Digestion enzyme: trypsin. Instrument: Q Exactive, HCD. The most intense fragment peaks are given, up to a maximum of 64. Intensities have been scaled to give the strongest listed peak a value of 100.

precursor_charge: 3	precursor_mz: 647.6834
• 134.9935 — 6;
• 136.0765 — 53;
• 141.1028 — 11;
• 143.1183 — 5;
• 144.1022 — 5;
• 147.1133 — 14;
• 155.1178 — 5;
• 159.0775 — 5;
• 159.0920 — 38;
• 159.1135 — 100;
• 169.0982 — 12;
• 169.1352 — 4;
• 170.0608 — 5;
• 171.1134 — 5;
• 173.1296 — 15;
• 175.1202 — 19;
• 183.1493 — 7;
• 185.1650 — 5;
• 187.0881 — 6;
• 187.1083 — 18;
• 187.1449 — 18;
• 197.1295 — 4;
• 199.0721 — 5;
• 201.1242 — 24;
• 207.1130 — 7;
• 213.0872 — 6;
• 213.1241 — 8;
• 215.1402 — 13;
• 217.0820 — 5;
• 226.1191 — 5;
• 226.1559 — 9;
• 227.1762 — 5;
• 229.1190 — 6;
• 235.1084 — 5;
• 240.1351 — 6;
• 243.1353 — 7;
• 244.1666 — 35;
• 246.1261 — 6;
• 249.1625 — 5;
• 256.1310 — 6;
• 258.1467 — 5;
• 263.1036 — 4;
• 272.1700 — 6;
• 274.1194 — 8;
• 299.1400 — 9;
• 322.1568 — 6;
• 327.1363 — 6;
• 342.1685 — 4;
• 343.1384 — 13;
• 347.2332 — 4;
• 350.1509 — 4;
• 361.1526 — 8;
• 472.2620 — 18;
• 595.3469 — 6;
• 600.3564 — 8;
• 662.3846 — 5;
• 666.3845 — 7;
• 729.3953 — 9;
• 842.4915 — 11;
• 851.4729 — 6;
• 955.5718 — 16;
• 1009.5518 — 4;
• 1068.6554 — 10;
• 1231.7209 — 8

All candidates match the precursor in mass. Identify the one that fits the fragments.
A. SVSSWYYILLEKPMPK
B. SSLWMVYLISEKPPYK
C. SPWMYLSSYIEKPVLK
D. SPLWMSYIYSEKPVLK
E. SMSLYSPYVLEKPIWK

A, sequence SVSSWYYILLEKPMPK. Per candidate, the matched b and y ions number 10 for A, 1 for B, 1 for C, 2 for D and 2 for E.

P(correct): 99%
Interpreted peaks: 136.08: imm Y, 147.11: y1, 159.09: imm W, 159.11: a2, 169.10: b2-H2O, 187.11: b2, 215.14: internal LE-CO, 226.16: y2-H2O, 227.18: internal IL, 240.14: internal EK-H2O, 243.14: internal LE, 244.17: y2, 246.13: internal SW-CO, 256.13: b3-H2O, 258.15: internal EK, 274.12: internal SW, 299.14: internal YY-CO, 322.16: internal WY-CO, 327.14: internal YY, 350.15: internal WY, 361.15: internal SSW, 472.26: y4, 600.36: y5, 729.40: y6, 842.49: y7, 955.57: y8, 1068.66: y9, 1231.72: y10